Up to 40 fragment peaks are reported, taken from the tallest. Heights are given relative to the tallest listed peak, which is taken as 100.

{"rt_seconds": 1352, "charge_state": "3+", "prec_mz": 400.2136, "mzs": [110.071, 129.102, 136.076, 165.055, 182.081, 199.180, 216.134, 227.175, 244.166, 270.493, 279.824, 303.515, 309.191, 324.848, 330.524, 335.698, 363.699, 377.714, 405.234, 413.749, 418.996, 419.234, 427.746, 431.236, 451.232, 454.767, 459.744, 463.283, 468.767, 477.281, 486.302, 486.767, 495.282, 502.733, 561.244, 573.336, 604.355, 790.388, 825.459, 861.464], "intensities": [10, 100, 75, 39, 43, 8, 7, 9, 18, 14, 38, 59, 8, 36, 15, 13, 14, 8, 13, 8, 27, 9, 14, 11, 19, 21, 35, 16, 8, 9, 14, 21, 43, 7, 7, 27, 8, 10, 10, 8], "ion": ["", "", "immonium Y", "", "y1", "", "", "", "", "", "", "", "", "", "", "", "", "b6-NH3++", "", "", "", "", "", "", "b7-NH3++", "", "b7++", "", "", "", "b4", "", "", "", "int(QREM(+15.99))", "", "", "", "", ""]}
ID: KTKQREM(+15.99)VY - 0.90
Precursor error: +1.1 ppm | Explained intensity: 23% | Bond coverage: 3 of 8 | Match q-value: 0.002 | Organism: Homo sapiens

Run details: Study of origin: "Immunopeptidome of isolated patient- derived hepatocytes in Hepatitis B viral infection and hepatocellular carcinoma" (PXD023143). organism=Homo sapiens. Sample details: extract: HLA-I bound peptides (immunoprecipitation). No protease was used to prepare these peptides. Spectra from Orbitrap Fusion Lumos, fragmentation method HCD.